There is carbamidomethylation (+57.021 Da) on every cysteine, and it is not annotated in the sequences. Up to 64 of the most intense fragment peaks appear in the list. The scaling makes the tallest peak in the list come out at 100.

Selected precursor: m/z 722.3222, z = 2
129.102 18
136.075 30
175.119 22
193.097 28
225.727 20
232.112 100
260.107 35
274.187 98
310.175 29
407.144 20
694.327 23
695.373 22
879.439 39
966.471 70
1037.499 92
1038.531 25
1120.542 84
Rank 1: CVM(+15.99)ASSGFQADVR, 99%
Modified residues: oxidation on M3
Calculated monoisotopic mass: 1442.6282 Da
Error: +1.1 ppm
Explained intensity: 74%
Bond coverage: 6 of 12
Protein match: Proteasome subunit beta (LOC101266585, K4BB06)
Position in protein: 56-68
Measured neutral mass: 1442.630 Da
Matched peaks: 175.119 is y1 | 232.112 is a2 | 260.107 is b2 | 274.187 is y2 | 407.144 is b3 | 879.439 is y8 | 966.471 is y9 | 1037.499 is y10 | 1120.542 is y11-CH4SO

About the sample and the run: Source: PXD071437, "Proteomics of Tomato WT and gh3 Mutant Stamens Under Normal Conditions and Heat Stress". The analysed material came from Solanum lycopersicum. Experimental condition: strain: Micro-Tom; material: stamens from 10 mm floral buds. The protease here was trypsin. Source instrument: Q Exactive.